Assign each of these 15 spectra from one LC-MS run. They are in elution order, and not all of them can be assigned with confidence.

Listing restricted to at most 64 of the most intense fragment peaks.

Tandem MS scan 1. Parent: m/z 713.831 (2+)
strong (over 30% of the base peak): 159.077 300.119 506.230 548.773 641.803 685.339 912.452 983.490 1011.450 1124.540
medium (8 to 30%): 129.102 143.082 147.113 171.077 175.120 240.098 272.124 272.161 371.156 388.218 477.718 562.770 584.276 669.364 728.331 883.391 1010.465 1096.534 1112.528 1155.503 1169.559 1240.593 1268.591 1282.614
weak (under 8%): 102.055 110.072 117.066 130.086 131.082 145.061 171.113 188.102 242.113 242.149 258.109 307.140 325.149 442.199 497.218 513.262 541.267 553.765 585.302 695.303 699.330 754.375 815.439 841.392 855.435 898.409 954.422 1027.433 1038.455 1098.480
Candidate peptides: not identified
Measured neutral mass: 1425.647 Da

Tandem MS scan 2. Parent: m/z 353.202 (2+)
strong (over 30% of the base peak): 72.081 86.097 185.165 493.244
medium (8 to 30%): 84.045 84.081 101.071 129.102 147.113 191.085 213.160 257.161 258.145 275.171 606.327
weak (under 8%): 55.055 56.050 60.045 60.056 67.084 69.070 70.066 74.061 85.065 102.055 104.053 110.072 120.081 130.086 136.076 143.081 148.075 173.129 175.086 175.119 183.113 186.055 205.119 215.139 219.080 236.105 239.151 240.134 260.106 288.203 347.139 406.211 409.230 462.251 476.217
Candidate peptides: not identified
Measured neutral mass: 704.389 Da

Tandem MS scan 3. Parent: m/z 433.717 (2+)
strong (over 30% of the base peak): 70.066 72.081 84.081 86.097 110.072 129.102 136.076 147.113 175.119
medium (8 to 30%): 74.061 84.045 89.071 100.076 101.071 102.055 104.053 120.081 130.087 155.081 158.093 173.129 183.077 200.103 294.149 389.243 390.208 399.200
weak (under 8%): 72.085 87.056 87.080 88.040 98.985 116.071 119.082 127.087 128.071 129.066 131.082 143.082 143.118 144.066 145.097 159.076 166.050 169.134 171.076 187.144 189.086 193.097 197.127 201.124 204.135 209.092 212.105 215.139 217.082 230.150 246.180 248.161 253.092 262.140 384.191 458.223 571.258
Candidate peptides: unknown
Measured neutral mass: 865.419 Da

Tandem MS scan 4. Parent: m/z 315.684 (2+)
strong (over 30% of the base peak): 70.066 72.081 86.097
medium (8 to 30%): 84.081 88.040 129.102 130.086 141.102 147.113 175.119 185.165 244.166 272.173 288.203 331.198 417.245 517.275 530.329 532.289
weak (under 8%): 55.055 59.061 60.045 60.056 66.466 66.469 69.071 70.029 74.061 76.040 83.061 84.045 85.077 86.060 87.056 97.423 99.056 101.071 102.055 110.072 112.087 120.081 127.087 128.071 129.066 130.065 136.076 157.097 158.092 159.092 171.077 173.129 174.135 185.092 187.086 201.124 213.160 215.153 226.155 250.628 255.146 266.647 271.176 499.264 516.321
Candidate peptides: not identified
Measured neutral mass: 629.353 Da

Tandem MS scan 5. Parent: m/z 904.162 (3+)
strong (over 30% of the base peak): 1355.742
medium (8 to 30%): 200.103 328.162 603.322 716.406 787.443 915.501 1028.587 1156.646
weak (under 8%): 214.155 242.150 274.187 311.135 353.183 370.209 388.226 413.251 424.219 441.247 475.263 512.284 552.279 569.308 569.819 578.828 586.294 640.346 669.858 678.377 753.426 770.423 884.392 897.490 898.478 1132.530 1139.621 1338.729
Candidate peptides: unidentified
Measured neutral mass: 2709.464 Da

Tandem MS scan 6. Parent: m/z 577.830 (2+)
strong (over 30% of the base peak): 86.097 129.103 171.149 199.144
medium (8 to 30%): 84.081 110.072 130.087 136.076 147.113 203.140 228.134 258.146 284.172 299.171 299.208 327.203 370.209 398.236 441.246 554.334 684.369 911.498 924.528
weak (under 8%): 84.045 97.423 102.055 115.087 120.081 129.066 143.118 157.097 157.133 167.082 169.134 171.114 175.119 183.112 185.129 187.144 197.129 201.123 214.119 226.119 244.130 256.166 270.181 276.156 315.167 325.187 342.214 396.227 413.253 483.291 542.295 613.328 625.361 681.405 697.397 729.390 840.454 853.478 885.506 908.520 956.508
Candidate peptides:
1. KVDKATHVEK	favoured, 75%
Measured neutral mass: 1153.645 Da
What each peak is: [(147.113, "y1"), (276.156, "y2"), (613.328, "y5"), (684.369, "y6"), (129.103, "y1-H2O"), (130.087, "y1-NH3"), (258.146, "y2-H2O"), (325.187, "b3-H2O"), (625.361, "b6-H2O"), (84.045, "E-H2O immonium"), (84.081, "K-NH3 immonium"), (102.055, "E immonium"), (110.072, "H immonium")]

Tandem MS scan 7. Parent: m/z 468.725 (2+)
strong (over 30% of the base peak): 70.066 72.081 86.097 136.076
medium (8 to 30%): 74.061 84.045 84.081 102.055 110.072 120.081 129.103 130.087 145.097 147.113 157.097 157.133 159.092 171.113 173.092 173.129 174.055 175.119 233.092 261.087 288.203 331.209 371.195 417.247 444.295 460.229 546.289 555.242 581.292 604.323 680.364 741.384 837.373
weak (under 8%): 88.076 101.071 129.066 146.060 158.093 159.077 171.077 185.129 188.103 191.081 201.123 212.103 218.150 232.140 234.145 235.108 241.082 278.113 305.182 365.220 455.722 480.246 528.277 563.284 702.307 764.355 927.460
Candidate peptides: no reliable match
Measured neutral mass: 935.435 Da
Several fragments fit a peptide of similar m/z: YNPTWHC(+57.02)IVGR (3+), giving y1 175.119, y2 232.140, b2 278.113, y3 331.209, y4 444.295, y5 604.323, y6 741.384, y7 927.460

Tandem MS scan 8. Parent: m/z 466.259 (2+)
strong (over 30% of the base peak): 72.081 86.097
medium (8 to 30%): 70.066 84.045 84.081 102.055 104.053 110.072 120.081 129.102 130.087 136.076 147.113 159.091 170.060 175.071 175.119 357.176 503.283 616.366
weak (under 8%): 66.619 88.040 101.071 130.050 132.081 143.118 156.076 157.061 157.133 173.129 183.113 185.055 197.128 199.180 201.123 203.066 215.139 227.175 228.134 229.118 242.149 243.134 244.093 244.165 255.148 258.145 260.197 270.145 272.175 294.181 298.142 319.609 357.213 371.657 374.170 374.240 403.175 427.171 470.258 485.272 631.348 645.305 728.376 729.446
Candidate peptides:
1. DSLIENLK	probable, 95%
Modifications: none | Formula: C40H70N10O15 | Bond coverage: 6 of 7 | Measured neutral mass: 930.503 Da | Order not fixed by the main ion series: D1-S2
What each peak is: [(147.113, "y1"), (260.197, "y2"), (374.240, "y3"), (503.283, "y4"), (616.366, "y5"), (729.446, "y6"), (203.066, "b2"), (129.102, "y1-H2O"), (130.087, "y1-NH3"), (357.213, "y3-NH3"), (485.272, "y4-H2O"), (185.055, "b2-H2O"), (298.142, "b3-H2O"), (88.040, "a1"), (175.071, "a2"), (173.129, "internal-SL-CO"), (183.113, "internal-SL-H2O"), (199.180, "internal-LI-CO"), (201.123, "internal-SL"), (215.139, "internal-IE-CO"), (227.175, "internal-LI"), (228.134, "internal-NL"), (243.134, "internal-IE"), (244.093, "internal-EN"), (357.176, "internal-IEN"), (470.258, "internal-LIEN"), (84.045, "E-H2O immonium"), (84.081, "K-NH3 immonium"), (86.097, "L/I immonium"), (102.055, "E immonium")]

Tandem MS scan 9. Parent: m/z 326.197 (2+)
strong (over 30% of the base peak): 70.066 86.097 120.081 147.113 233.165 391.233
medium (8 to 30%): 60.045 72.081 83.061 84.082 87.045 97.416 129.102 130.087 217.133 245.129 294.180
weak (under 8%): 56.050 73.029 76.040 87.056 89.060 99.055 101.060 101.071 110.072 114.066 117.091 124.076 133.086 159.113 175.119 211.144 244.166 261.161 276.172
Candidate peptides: unidentified
Measured neutral mass: 650.379 Da

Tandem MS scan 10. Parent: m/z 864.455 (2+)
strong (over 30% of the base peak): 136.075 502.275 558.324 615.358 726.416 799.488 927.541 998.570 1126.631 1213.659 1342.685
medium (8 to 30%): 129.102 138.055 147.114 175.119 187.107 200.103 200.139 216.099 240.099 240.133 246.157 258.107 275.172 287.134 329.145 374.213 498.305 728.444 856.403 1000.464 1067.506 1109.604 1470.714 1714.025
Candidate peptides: unidentified
Measured neutral mass: 1726.895 Da

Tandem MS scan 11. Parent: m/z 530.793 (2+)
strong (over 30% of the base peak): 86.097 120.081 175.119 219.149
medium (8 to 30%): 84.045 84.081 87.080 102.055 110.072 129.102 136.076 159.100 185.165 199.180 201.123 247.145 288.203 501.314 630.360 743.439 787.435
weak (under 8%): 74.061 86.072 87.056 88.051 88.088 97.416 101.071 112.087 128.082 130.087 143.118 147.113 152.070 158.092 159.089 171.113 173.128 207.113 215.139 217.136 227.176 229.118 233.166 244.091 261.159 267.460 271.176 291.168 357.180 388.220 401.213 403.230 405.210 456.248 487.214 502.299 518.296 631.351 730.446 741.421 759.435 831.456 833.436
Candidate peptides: no reliable match
Measured neutral mass: 1059.571 Da

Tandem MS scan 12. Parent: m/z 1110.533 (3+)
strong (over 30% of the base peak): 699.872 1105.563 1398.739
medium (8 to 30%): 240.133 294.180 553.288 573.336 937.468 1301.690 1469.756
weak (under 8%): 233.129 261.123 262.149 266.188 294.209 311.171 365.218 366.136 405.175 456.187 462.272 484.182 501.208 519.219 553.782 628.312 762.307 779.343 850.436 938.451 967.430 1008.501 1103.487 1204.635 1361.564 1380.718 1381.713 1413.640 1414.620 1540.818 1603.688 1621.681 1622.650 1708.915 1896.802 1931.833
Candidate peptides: unassigned
Measured neutral mass: 3328.577 Da

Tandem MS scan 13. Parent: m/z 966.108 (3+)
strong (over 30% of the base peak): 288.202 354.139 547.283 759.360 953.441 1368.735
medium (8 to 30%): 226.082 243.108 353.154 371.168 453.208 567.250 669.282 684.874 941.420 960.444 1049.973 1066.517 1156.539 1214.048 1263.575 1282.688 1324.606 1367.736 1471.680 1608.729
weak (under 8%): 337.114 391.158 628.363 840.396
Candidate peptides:
1. QNQVDTLTDMAAHFEEIGHPDSGDIR	secure, 99%
Modifications: none | Formula: C121H186N36O45S | Bond coverage: 14 of 25 | Measured neutral mass: 2895.302 Da | Order not fixed by the main ion series: Q1-N2, T6-D9, M10-A11, G18-H19, P20-D21, S22-D24, I25-R26
What each peak is: [(288.202, "y2"), (547.283, "y5"), (759.360, "y7"), (953.441, "y9"), (1066.517, "y10"), (1324.606, "y12"), (1471.680, "y13"), (1608.729, "y14"), (840.396, "y15^2"), (941.420, "y17^2"), (1156.539, "y21^2"), (1214.048, "y22^2"), (1263.575, "y23^2"), (243.108, "b2"), (371.168, "b3"), (226.082, "b2-NH3"), (353.154, "b3-H2O"), (354.139, "b3-NH3"), (453.208, "b4-NH3"), (567.250, "b5-H2O"), (669.282, "b6-NH3"), (960.444, "precursor-NH3^3")]

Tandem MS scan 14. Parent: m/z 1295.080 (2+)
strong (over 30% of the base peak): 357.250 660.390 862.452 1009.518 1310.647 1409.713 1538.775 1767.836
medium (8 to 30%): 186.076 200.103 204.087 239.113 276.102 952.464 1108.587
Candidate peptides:
1. AQM(+15.99)QEAM(+15.99)TQEVSDVFSDTTTPIK	probable, 90%
Modifications: oxidation on M3 and oxidation on M7 | Formula: C107H173N27O43S2 | Bond coverage: 8 of 22 | Measured neutral mass: 2588.145 Da | Order not fixed by the main ion series: A1-Q2, M3-E10, S12-D13, S16-D17, P21-K23
What each peak is: [(357.250, "y3"), (660.390, "y6"), (862.452, "y8"), (1009.518, "y9"), (1108.587, "y10"), (1310.647, "y12"), (1409.713, "y13"), (200.103, "b2"), (276.102, "internal-QM(+15.99)")]

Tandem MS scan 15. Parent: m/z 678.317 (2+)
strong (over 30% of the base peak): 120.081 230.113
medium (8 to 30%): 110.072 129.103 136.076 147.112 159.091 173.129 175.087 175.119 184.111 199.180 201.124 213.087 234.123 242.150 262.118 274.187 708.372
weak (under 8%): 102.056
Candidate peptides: unidentified
Measured neutral mass: 1354.619 Da

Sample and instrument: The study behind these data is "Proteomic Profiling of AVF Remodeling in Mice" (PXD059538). This one is from Mus musculus. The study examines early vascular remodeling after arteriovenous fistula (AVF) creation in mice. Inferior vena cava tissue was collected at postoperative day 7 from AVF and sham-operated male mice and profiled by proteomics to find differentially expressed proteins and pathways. The sample: material: inferior vena cava tissue; time: postoperative day 7. The enzyme used for digestion was trypsin. Mass spectrometer used: Q Exactive HF.